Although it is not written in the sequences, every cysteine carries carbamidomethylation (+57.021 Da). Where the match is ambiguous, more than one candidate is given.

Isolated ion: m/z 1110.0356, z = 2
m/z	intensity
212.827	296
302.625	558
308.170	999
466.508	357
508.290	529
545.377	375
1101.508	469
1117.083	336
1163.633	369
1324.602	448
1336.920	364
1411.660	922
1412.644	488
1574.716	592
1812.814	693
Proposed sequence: GIHVTHYSPFGNQNELYSR 0.90
PTMs: none; Elemental formula: C99H143N29O30; Calculated monoisotopic mass: 2218.0556 Da; Bonds covered: 6 of 18; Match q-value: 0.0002; Protein: D-xylose reductase [NAD(P)H] (ASPBRDRAFT_174976, A0A1L9UR43); Residues: 197-215; Observed mass: 2218.057 Da
Identified fragments:
308.170 b3
1411.660 y12
1812.814 y15
1574.716 y13
508.290 b5
1101.508 prec-NH3^2+
1324.602 y11

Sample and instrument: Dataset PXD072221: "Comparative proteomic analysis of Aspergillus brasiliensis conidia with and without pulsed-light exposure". Biological source: Aspergillus brasiliensis CBS 101740. Conditions of this sample: strain: CBS 101740; material: conidia; treatment: pulsed light; dose: 1.24 J/cm2. Cleavage enzyme: trypsin. MS instrument: Q Exactive HF.